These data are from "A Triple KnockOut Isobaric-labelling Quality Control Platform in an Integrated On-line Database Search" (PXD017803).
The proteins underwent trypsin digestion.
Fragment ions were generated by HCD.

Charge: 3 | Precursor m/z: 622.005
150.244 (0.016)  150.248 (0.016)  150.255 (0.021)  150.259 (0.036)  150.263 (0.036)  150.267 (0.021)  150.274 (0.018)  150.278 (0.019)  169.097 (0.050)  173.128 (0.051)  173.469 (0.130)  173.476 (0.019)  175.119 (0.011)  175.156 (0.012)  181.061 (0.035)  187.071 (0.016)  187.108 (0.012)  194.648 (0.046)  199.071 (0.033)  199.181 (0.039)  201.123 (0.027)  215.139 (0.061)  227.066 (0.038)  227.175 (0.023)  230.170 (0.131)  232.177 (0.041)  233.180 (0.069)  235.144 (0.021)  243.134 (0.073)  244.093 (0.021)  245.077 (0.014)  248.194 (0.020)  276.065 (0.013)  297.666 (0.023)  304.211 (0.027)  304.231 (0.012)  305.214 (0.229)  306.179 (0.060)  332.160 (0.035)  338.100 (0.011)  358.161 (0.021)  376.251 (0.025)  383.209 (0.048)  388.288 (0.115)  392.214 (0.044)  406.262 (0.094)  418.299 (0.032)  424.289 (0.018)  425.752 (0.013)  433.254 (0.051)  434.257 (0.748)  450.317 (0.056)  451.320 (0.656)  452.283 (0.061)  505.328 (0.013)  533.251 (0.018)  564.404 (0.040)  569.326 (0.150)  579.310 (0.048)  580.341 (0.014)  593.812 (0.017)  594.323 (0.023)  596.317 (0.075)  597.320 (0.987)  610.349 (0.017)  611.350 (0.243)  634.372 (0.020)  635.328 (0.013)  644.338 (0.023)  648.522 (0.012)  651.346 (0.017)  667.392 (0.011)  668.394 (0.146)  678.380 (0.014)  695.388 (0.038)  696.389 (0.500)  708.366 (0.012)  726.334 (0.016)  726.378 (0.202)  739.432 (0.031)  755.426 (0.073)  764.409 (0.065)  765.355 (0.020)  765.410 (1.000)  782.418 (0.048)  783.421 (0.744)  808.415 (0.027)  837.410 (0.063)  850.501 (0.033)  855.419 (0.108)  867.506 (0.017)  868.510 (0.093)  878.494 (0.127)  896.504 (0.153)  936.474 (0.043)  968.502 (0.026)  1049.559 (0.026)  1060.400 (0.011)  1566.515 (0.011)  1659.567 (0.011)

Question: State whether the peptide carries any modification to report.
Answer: Yes, it has an iTRAQ 8-plex tag on the N-terminus, carbamidomethylation on C9 and an iTRAQ 8-plex tag on K10.

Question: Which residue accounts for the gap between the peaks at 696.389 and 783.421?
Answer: The spacing of 87.032 matches serine (S), whose residue mass is 87.032.

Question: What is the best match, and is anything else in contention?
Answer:
1. [+304.2054]-EYVSLLEDC[+57.0215]K[+304.2054], probability 0.99

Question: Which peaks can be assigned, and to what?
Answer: 169.097 -> internal VS-H2O; 173.128 -> internal SL-CO; 187.108 -> internal VS; 199.181 -> internal LL-CO; 201.123 -> internal SL; 215.139 -> internal LE-CO; 227.066 -> internal ED-H2O; 227.175 -> internal LL; 243.134 -> internal LE; 245.077 -> internal ED; 276.065 -> internal DC[+57.0215]; 297.666 -> y2-NH3(2+); 305.214 -> tag ion; 306.179 -> y2(2+); 358.161 -> internal LED; 406.262 -> a1; 434.257 -> b1; 451.320 -> y1; 569.326 -> a2; 579.310 -> b2-H2O; 594.323 -> y2-NH3; 597.320 -> b2; 611.350 -> y2; 668.394 -> a3; 678.380 -> b3-H2O; 696.389 -> b3; 708.366 -> y3-H2O; 726.378 -> y3; 755.426 -> a4; 765.410 -> b4-H2O; 783.421 -> b4; 837.410 -> y4-H2O; 855.419 -> y4; 868.510 -> a5; 878.494 -> b5-H2O; 896.504 -> b5; 968.502 -> y5

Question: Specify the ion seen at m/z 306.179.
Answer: That peak, m/z 306.179, is y2(2+): the last 2 residues (CK), charge 2+.

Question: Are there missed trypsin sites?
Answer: Missed sites: 0.